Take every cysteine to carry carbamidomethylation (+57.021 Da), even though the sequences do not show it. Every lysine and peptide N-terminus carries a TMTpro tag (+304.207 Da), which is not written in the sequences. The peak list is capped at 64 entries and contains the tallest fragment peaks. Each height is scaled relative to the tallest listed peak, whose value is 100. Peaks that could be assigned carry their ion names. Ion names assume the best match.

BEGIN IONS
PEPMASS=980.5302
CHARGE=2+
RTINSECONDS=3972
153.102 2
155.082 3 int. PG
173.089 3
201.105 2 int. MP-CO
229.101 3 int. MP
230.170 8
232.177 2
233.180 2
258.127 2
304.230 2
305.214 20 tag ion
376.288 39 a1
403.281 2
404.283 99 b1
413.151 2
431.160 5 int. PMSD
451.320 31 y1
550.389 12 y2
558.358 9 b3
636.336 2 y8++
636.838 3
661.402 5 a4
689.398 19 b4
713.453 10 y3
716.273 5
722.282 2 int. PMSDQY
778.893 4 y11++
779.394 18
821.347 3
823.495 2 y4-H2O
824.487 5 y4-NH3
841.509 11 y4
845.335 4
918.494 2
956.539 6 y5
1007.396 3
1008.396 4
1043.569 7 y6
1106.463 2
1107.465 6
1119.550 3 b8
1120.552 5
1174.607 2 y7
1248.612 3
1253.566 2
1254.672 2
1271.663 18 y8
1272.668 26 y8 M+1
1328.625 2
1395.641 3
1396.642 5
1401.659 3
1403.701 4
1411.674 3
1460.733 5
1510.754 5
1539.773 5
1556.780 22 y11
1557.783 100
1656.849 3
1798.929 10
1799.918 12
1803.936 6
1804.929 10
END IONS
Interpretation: VPGMPMSDQYVK
Posterior probability: 99%
Chemical formula: C75[13C]14H144N16[15N]4O24S2 | Precursor mass error: +0.2 ppm | Bond coverage: 10 of 11 | Organism: Mus musculus | Measured neutral mass: 1959.046 Da | Stretches of unproven order: P2-G3

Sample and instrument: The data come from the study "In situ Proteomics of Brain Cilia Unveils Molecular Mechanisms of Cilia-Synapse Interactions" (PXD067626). The material is from Mus musculus. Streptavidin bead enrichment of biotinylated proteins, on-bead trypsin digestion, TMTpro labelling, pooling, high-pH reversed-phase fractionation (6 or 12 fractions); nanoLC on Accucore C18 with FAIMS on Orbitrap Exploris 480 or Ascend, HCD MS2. Sample details: extract: streptavidin-enriched biotinylated proteins; fraction: fraction 8. The proteins had been digested by trypsin. Peptides were fragmented with HCD.